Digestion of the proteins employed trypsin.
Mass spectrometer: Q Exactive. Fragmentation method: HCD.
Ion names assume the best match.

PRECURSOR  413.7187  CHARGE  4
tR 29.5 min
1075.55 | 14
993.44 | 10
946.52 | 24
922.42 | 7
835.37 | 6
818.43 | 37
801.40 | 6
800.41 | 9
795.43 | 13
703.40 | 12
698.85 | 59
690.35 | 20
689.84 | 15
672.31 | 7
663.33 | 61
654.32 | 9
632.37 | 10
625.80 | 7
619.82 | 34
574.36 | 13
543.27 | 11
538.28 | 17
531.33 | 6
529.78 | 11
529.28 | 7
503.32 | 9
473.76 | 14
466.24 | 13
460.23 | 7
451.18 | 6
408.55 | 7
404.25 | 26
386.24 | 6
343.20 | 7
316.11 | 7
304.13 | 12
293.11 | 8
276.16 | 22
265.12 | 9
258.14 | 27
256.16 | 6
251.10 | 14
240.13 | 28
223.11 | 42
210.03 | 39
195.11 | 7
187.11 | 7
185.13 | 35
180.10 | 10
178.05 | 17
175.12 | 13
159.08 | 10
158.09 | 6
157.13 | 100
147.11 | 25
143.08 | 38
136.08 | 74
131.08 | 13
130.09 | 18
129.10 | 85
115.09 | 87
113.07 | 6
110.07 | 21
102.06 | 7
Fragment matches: 147.11 y1 +K | 276.16 y2 +E | 404.25 y3 +K | 503.32 y4 +V | 574.36 y5 +A | 703.40 y6 +E | 818.43 y7 +D | 946.52 y8 +K | 473.76 y8++ | 1075.55 y9 +E | 538.28 y9++ | 619.82 y10++ +Y | 663.33 y11++ +S | 698.85 y12++ +A | 466.24 y12+++ | 143.08 b2 +AA | 256.16 b3 +I | 129.10 y1-H2O | 130.09 y1-NH3 | 258.14 y2-H2O | 386.24 y3-H2O | 343.20 y6-H2O++ | 800.41 y7-H2O | 801.40 y7-NH3 | 529.28 y9-H2O++ | 654.32 y11-H2O++ | 689.84 y12-H2O++ | 690.35 y12-NH3++ | 115.09 a2 | 131.08 int(AS-CO) | 157.13 int(AI-CO) | 159.08 int(AS) | 185.13 int(AI) | 223.11 int(SY-CO) | 251.10 int(SY) | 265.12 int(YE-CO) | 293.11 int(YE) | 316.11 int(DEA) | 451.18 int(ASYE) | 102.06 immonium E | 136.08 immonium Y
Hits:
  AAIASYEKDEAVKEK: 99%
PTMs: none | Chemical formula: C72H118N18O26 | Precursor mass error: -0.5 ppm | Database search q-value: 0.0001